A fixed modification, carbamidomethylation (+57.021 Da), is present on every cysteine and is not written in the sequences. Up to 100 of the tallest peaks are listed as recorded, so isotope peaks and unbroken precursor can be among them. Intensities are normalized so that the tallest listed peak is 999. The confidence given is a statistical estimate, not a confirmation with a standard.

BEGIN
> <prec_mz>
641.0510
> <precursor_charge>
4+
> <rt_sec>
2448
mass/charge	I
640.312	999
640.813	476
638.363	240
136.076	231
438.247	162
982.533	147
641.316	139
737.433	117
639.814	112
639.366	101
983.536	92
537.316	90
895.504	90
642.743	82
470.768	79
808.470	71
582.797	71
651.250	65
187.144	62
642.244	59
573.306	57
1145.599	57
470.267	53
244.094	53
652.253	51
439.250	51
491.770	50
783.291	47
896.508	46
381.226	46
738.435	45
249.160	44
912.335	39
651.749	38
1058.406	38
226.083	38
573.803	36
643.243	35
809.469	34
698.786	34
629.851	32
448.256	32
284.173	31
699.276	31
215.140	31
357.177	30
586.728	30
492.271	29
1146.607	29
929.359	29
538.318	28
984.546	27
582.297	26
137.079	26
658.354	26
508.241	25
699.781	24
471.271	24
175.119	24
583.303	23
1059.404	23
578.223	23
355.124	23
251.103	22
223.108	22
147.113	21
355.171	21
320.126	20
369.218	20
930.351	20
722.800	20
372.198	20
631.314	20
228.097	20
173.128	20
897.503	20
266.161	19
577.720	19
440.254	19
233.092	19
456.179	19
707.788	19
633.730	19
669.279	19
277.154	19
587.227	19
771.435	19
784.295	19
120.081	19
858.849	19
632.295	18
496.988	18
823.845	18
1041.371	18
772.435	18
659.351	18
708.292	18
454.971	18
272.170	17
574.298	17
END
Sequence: [+42.0106]-QSRPCMEENELYSSAVTVGPHK
Confidence: 99%
Precursor mass error: +2.4 ppm
Bonds covered: 12 of 21
Organism: Homo sapiens
Precursor neutral mass: 2560.175 Da
Order taken from the database: Q1-E10
Ion assignments:
y1	147.113
y2	284.173
y3	381.226
y4	438.247
y5	537.316
y6	638.363
y7	737.433
y7++	369.218
y8	808.470
y9	895.504
y9++	448.256
y10	982.533
y10++	491.770
y11	1145.599
y11++	573.306
y12++	629.851
y2-H2O	266.161
int(YS-CO)	223.108
int(EN-H2O)	226.083
int(YS-H2O)	233.092
int(EN)	244.094
int(LY-CO)	249.160
int(YS)	251.103
int(LY)	277.154
int(NEL)	357.177
imm Y	136.076
imm Y isotope	137.079
y4 isotope	439.250
y4 2nd isotope	440.254
y10++ isotope	492.271
y5 isotope	538.318
y11++ isotope	573.803
y6 isotope	639.366
y7 isotope	738.435
y8 isotope	809.469
y9 isotope	896.508
y10 isotope	983.536
y10 2nd isotope	984.546
y11 isotope	1146.607

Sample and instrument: Organism(s): Homo sapiens. Proteins were proteolysed with trypsin. Fragmentation = HCD.